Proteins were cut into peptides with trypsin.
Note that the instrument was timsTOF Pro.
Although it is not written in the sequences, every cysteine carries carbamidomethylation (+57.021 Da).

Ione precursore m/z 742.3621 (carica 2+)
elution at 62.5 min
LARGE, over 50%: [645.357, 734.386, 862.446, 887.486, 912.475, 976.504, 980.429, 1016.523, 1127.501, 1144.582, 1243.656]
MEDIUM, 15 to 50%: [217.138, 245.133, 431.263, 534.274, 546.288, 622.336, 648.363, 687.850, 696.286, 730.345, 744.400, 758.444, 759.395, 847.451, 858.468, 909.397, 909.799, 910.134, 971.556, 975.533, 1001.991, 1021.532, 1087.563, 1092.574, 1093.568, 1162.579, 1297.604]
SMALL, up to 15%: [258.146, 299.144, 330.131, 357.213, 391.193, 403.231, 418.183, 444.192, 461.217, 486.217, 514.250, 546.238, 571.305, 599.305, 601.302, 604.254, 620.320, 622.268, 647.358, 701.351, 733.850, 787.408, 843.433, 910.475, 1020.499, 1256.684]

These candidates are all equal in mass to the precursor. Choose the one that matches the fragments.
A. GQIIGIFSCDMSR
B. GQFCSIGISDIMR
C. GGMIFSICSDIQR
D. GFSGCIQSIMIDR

Chosen: D (GFSGCIQSIMIDR). b and y ions matched in the spectrum: 1 for A, 2 for B, 0 for C and 7 for D.

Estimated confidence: high
Peak assignments: 403.23 = y3, 534.27 = y4, 604.25 = b6-18, 622.27 = b6, 647.36 = y5, 733.85 = prec-17^2, 734.39 = y6, 862.45 = y7, 975.53 = y8